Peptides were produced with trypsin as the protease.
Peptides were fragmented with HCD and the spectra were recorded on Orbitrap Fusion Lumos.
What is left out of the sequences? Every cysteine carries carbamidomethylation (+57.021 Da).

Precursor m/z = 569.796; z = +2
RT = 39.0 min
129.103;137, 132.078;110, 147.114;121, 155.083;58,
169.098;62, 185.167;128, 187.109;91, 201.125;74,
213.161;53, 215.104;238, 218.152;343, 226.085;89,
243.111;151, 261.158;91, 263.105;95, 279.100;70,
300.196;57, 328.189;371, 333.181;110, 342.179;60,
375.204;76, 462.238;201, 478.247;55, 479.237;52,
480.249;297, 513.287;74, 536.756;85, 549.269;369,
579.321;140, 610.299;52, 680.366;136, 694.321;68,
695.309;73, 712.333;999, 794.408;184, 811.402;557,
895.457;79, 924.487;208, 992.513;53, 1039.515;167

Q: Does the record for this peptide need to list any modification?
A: No, nothing to report.

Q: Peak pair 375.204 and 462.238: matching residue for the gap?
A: The gap is 87.034, which matches serine (S), residue mass 87.032.

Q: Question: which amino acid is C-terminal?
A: Lysine (K).

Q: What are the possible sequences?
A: VDIVYSSNNK - 0.99

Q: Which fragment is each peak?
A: y1 = 147.114; y2 = 261.158; y3 = 375.204; y4 = 462.238; y5 = 549.269; y6 = 712.333; y7 = 811.402; y8 = 924.487; y9 = 1039.515; b2 = 215.104; b3 = 328.189; y1-H2O = 129.103; y6-H2O = 694.321; y6-NH3 = 695.309; a2 = 187.109; a3 = 300.196; int. IV-CO = 185.167; int. IV = 213.161

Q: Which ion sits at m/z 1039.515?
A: The m/z 1039.515 peak is y9, meaning the last 9 residues (DIVYSSNNK), charge 1+.

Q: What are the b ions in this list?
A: b2 and b3.